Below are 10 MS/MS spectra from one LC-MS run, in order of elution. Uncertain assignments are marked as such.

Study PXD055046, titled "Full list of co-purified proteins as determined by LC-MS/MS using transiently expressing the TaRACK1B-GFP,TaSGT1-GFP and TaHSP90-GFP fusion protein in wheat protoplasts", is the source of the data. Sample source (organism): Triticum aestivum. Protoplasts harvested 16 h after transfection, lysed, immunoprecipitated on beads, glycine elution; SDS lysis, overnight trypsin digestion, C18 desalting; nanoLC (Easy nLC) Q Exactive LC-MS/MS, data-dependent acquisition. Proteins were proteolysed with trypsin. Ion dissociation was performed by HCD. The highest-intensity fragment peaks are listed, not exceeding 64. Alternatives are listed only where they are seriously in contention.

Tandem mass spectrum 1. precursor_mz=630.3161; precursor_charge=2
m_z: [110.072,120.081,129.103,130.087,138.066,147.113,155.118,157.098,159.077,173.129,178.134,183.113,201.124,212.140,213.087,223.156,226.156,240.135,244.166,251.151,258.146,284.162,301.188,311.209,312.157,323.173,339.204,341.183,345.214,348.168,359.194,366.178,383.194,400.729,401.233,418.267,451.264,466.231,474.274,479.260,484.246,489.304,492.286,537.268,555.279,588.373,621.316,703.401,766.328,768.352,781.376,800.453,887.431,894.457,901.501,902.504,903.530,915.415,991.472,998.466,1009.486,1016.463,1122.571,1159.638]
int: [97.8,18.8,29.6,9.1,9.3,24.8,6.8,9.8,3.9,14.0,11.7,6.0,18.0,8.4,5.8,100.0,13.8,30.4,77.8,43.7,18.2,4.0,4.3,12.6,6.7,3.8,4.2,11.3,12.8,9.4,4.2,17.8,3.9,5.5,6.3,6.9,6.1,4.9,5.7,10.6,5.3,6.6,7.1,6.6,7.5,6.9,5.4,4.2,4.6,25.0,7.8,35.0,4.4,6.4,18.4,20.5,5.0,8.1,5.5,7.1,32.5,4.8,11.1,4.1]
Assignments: immonium H = 110.072 | immonium F = 120.081 | y1-H2O = 129.103 | y1-NH3 = 130.087 | y1 = 147.113 | int IS-CO = 173.129 | int IS-H2O = 183.113 | int IS = 201.124 | a2 = 223.156 | y2-H2O = 226.156 | y2 = 244.166 | b2 = 251.151 | y3 = 345.214 | b3-H2O = 348.168 | b3 = 366.178 | a4 = 451.264 | y4-H2O = 474.274 | b4 = 479.260 | y4 = 492.286 | prec-H2O++ = 621.316 | b7 = 768.352 | y7 = 781.376 | a8 = 887.431 | y8 = 894.457 | b8 = 915.415 | y9-H2O = 991.472 | b9-H2O = 998.466 | y9 = 1009.486 | b9 = 1016.463 | y10 = 1122.571
ID: HIDISSDFTPK
Confidence in the match: 99%
Monoisotopic mass: 1258.6194 Da

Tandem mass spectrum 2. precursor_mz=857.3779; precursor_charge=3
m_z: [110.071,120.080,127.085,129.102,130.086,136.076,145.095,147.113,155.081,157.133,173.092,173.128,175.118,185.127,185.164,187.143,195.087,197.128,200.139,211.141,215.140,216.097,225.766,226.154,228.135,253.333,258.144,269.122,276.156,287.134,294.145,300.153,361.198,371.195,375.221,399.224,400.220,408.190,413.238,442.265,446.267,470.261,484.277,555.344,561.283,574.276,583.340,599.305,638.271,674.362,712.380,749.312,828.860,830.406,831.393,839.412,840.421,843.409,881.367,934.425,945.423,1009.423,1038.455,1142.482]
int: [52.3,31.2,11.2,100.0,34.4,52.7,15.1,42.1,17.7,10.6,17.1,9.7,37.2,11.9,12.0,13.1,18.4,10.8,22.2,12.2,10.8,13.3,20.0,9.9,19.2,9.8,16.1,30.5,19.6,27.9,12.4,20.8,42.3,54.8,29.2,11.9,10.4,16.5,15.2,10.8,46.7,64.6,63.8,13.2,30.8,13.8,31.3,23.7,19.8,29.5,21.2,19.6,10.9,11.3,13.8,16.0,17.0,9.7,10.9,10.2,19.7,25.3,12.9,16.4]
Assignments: y1-H2O = 129.102 | y1-NH3 = 130.086 | a2 = 145.095 | y1 = 147.113 | b2-H2O = 155.081 | b2 = 173.092 | y4++ = 269.122 | b3 = 287.134 | y2 = 294.145 | b4 = 400.220 | y3 = 408.190 | y5 = 638.271 | y12++ = 749.312 | y8-CH4SO = 945.423 | y8 = 1009.423 | y19++ = 1142.482
ID: ATNIDDVDKTMDEINEQTENM[Oxidation]K
Confidence in the match: 90%
Monoisotopic mass: 2569.1160 Da

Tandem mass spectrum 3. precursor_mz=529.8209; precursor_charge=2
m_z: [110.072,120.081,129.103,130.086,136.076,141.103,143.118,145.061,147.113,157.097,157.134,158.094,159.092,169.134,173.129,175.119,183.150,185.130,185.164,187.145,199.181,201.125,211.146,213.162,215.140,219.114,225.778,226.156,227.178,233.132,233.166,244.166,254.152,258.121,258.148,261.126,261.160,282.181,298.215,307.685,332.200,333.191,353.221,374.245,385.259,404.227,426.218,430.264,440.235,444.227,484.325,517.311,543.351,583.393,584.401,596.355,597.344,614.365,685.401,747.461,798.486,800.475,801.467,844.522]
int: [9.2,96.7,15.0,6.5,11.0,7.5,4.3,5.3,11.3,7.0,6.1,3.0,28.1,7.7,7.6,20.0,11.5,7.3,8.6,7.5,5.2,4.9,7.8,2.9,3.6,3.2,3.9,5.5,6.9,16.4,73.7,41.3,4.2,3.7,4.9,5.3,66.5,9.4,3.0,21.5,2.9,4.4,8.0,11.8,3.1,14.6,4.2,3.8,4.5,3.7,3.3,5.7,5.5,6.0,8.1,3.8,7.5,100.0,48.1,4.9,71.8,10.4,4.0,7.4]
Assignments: immonium F = 120.081 | int LA-CO = 157.134 | y1-NH3 = 158.094 | y1 = 175.119 | int PI-CO = 183.150 | int LA = 185.130 | int LL-CO = 199.181 | int PI = 211.146 | int LL = 227.178 | a2 = 233.166 | b2 = 261.160 | int LAP = 282.181 | int LLA = 298.215 | y6++ = 307.685 | y3 = 333.191 | int APIA = 353.221 | b3 = 374.245 | y4 = 404.227 | y5 = 517.311 | y6-H2O = 596.355 | y6 = 614.365 | y7 = 685.401 | y8 = 798.486
ID: FLLAPIAASR
Confidence in the match: 99%
Monoisotopic mass: 1057.6284 Da

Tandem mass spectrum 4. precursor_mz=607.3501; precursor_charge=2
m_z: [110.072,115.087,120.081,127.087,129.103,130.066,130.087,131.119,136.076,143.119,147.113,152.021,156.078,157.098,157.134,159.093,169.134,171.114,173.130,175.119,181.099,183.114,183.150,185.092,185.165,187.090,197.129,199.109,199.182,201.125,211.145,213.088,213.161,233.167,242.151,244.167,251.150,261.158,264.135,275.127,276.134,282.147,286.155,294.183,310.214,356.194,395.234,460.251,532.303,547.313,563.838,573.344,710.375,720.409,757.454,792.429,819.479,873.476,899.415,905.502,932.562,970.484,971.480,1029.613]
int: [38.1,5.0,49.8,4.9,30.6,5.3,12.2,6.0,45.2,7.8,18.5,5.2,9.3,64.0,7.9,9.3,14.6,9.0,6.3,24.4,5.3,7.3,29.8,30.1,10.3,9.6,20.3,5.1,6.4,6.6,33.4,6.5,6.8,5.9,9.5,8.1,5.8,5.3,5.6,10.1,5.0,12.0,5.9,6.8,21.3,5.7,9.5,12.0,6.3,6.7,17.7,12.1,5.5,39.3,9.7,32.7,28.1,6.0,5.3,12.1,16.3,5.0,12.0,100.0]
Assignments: immonium F = 120.081 | a2 = 157.098 | int PT-CO = 171.114 | int LS-CO = 173.130 | y1 = 175.119 | int PT-H2O = 181.099 | int LS-H2O = 183.114 | int PL-CO = 183.150 | b2 = 185.092 | int LV-CO = 185.165 | int PT = 199.109 | int LS = 201.125 | int PL = 211.145 | int LV = 213.161 | b3-H2O = 264.135 | b3 = 282.147 | int PLV = 310.214 | y3-NH3 = 356.194 | b4 = 395.234 | y4 = 460.251 | y10++ = 563.838 | y5 = 573.344 | y6 = 720.409 | y7 = 819.479 | y8 = 932.562 | y9 = 1029.613
ID: SPPLVFLSPTR
Confidence in the match: 99%
Monoisotopic mass: 1212.6867 Da

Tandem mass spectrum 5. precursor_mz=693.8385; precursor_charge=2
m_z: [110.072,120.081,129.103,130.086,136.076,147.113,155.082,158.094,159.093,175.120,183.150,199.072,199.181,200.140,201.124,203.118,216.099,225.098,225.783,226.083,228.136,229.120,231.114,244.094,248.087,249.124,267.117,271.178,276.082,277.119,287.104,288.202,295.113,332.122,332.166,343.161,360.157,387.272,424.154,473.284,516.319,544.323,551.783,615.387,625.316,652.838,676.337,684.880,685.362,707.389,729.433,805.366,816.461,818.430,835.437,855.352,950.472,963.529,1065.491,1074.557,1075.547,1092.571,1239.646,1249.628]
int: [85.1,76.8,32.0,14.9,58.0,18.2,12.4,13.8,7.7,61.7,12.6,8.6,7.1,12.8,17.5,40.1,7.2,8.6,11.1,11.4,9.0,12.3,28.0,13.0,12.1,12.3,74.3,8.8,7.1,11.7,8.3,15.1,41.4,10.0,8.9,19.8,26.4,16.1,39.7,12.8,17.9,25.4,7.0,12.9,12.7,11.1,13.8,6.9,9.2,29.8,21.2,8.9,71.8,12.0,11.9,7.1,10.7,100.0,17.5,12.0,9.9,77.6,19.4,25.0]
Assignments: immonium F = 120.081 | y1-NH3 = 158.094 | y1 = 175.120 | int VE-CO = 201.124 | int VE = 229.120 | b2-CH4SO = 231.114 | int FE-CO = 249.124 | a2 = 267.117 | y2-NH3 = 271.178 | int FE = 277.119 | y2 = 288.202 | b2 = 295.113 | int NVE = 343.161 | b3-CH4SO = 360.157 | y3 = 387.272 | b3 = 424.154 | y4 = 516.319 | y5 = 615.387 | y6 = 729.433 | y7 = 816.461 | y8 = 963.529 | y9-H2O = 1074.557 | y9-NH3 = 1075.547 | y9 = 1092.571 | y10 = 1239.646
ID: M[Oxidation]FEFSNVEVLR
Confidence in the match: 99%
Monoisotopic mass: 1385.6649 Da

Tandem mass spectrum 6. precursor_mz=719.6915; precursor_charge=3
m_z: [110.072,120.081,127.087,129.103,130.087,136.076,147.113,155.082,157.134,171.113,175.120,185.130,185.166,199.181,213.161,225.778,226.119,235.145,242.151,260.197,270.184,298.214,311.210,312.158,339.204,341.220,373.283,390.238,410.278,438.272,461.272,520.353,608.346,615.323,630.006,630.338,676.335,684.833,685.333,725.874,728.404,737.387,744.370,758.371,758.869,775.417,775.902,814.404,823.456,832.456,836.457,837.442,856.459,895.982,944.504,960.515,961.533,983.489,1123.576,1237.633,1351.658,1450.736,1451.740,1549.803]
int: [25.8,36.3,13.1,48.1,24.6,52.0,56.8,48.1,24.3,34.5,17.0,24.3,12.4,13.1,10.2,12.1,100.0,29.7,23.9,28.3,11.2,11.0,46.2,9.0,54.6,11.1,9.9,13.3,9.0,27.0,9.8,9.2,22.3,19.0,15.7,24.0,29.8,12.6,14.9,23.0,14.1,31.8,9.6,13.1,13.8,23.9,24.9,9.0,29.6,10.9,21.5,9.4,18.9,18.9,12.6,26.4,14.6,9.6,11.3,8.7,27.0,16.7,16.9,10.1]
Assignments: immonium F = 120.081 | y1-H2O = 129.103 | y1-NH3 = 130.087 | immonium Y = 136.076 | y1 = 147.113 | a2 = 235.145 | y4 = 390.238 | y5 = 461.272 | y6 = 608.346 | b6 = 676.335 | y13++ = 684.833 | y13++ iso1 = 685.333 | y7 = 737.387 | y8 = 836.457 | y9 = 983.489
ID: VYGLNEIQAGEM[Oxidation]VEFASGVK
Confidence in the match: 90%
Monoisotopic mass: 2156.0460 Da
Looks chimeric with: LGVPGAIVVNNYHSSEFLLK [z=3] - b2 = 171.113 | y2 = 260.197 | b3 = 270.184 | y3 = 373.283 | y4 = 520.353 | y7 = 823.456 | y10 = 1237.633 | y12 = 1450.736 | y13 = 1549.803

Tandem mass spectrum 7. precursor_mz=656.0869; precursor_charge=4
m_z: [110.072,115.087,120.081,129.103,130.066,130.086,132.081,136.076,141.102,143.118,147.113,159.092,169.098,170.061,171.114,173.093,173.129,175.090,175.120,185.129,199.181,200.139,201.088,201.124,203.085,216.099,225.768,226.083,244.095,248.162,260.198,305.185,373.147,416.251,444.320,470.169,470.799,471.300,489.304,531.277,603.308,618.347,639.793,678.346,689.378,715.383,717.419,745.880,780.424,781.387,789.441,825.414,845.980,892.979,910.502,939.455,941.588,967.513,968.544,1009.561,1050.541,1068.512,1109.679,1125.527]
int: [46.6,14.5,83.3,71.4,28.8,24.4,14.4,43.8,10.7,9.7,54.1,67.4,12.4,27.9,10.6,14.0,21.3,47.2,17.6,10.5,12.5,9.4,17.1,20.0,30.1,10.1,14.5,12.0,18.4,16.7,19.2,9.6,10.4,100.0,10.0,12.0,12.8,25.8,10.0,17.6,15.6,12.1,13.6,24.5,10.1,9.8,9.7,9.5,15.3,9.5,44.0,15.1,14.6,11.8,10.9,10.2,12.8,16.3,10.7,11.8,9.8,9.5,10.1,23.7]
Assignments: immonium H = 110.072 | y1-H2O = 129.103 | y1-NH3 = 130.086 | y1 = 147.113 | a2 = 175.090 | b2 = 203.085 | y2 = 260.198 | y4 = 444.320 | y13++ = 717.419 | y15-H2O++ = 780.424 | y15++ = 789.441 | y16++ = 845.980 | y17++ = 910.502 | y18++ = 967.513
ID: MAAEDGINELGSSHTHLSDLVALIK
Confidence in the match: 90%
Monoisotopic mass: 2620.3167 Da

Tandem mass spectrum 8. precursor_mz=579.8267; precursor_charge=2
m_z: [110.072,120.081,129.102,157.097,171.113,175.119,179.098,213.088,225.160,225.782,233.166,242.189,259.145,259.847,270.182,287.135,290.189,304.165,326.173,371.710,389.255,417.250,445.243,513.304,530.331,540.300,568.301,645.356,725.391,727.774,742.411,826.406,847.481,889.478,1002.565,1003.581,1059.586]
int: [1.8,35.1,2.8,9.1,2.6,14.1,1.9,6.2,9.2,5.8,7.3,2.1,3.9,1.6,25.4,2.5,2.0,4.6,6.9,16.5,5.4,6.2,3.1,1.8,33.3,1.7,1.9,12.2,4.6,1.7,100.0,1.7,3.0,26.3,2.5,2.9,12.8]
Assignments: immonium F = 120.081 | a2 = 129.102 | b2 = 157.097 | int GL = 171.113 | y1 = 175.119 | int PD = 213.088 | a3 = 242.189 | b3 = 270.182 | y2-NH3 = 287.135 | y2 = 304.165 | int PDI = 326.173 | y6++ = 371.710 | a4 = 389.255 | b4 = 417.250 | y7++ = 445.243 | y4-NH3 = 513.304 | y4 = 530.331 | int PDILE = 568.301 | y5 = 645.356 | y6-NH3 = 725.391 | b7 = 742.411 | y7 = 889.478 | y8 = 1002.565 | y9 = 1059.586
ID: VGLFPDILER
Confidence in the match: 99%
Monoisotopic mass: 1157.6445 Da

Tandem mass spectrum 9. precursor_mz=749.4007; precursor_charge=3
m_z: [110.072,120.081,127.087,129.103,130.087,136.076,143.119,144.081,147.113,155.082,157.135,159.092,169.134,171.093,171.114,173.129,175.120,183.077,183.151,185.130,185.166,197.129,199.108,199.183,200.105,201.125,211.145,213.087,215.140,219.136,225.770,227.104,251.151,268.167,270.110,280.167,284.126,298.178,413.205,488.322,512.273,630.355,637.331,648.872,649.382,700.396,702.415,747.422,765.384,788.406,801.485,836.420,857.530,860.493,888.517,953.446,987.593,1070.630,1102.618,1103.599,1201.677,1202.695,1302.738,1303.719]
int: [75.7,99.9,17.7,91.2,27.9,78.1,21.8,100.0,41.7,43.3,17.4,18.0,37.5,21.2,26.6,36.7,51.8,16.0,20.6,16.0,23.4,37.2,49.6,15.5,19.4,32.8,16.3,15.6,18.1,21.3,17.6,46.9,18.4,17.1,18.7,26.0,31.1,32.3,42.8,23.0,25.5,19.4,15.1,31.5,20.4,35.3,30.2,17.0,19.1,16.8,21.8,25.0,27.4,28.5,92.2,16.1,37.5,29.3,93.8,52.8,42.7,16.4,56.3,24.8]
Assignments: immonium F = 120.081 | y1-H2O = 129.103 | y1-NH3 = 130.087 | y1 = 147.113 | b7 = 747.422 | y7 = 765.384 | y8 = 836.420
ID: KGIMVFALPGEPGLAEVAGDFK
Confidence in the match: 60%
Looks chimeric with: VPTVDVSVVDLTVR [z=2] - y1 = 175.120 | b2 = 197.129 | b3 = 298.178 | y4 = 488.322 | b5 = 512.273 | y6 = 702.415 | y7 = 801.485 | y8 = 888.517 | y9 = 987.593 | y10 = 1102.618 | y11 = 1201.677 | y12 = 1302.738

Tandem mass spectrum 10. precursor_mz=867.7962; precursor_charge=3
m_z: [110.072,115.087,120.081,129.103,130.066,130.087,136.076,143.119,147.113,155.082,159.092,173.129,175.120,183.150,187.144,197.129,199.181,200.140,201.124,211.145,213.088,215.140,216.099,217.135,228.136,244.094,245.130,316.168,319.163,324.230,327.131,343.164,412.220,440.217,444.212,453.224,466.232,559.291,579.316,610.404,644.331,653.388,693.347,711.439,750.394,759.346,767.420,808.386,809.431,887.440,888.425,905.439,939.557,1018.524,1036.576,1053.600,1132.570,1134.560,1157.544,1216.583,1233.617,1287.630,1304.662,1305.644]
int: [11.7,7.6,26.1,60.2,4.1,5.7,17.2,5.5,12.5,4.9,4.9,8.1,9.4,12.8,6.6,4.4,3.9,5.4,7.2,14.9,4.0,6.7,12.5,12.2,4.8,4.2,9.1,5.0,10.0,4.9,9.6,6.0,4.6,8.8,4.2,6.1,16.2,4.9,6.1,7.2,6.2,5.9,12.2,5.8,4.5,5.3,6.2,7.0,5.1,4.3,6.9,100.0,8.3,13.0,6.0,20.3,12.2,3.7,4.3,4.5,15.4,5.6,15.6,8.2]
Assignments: immonium F = 120.081 | y1-H2O = 129.103 | y1-NH3 = 130.087 | y1 = 147.113 | int PL-CO = 183.150 | int LT-CO = 187.144 | int LT-H2O = 197.129 | int NL-CO = 200.140 | int PL = 211.145 | int PD = 213.088 | int LT = 215.140 | int TN = 216.099 | int PF-CO = 217.135 | int NL = 228.136 | int PF = 245.130 | int PFA = 316.168 | y3 = 319.163 | int PLL = 324.230 | int DNP = 327.131 | int LDN = 343.164 | int LDNP = 440.217 | int TLDN = 444.212 | y8++ = 453.224 | y4 = 466.232 | y5 = 579.316 | int PLLTLD = 653.388 | b7 = 711.439 | y7 = 808.386 | y8 = 905.439 | b9 = 939.557 | y9 = 1018.524 | b10-NH3 = 1036.576 | b10 = 1053.600 | y10 = 1132.570 | y11-NH3 = 1216.583 | y11 = 1233.617 | y12-NH3 = 1287.630 | y12 = 1304.662
ID: GTKPLLTLDNPFATNLPDNLFGDK
Confidence in the match: 90%
Monoisotopic mass: 2600.3486 Da